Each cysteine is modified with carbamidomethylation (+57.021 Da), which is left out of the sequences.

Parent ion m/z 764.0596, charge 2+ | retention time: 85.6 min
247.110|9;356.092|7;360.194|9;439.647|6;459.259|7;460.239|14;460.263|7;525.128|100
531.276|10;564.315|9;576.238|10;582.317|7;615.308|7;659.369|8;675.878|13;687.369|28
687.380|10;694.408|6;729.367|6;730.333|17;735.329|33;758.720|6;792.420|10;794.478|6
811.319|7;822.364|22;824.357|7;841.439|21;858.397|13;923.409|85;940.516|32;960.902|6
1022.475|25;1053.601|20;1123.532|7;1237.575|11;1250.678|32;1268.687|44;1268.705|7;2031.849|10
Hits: no reliable match

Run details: The sample is from Bos taurus. Sample details: material: pool of 4 embryos; time: 8-12 cell stage. The digest was prepared with trypsin. Acquisition was done on timsTOF.